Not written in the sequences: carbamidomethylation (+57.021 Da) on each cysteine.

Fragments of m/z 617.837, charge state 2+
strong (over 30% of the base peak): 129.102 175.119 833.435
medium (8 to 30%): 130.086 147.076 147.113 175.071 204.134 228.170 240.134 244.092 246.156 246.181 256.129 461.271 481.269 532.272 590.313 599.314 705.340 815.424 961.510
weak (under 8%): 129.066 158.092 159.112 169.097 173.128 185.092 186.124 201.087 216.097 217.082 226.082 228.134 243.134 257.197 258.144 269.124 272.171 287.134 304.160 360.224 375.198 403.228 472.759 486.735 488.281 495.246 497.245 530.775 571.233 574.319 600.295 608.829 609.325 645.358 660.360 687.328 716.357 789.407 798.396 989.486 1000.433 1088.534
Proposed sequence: SSVKKDETNVK
Match confidence: 0.99
Modified residues: none
Formula: C51H91N15O20
Calculated mass: 1233.6565 Da
Bonds covered: 10 of 10
Precursor neutral mass: 1233.659 Da
Order not shown by the fragments: none
What each peak is: 147.113 y(1) +K, 246.181 y(2) +V, 360.224 y(3) +N, 461.271 y(4) +T, 590.313 y(5) +E, 705.340 y(6) +D, 833.435 y(7) +K, 481.269 y(8)^2+ +K, 574.319 y(10)^2+ +SV, 175.071 b(2) +SS, 645.358 b(6), 989.486 b(9) +ETN, 495.246 b(9)^2+, 129.102 y(1)-H2O, 130.086 y(1)-NH3, 228.170 y(2)-H2O, 687.328 y(6)-H2O, 815.424 y(7)-H2O, 472.759 y(8)-NH3^2+, 256.129 b(3)-H2O, 486.735 b(9)-NH3^2+, 147.076 a(2), 608.829 p-H2O^2+, 609.325 p-NH3^2+

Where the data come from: The sample was obtained from Homo sapiens. Method used for fragmentation: HCD.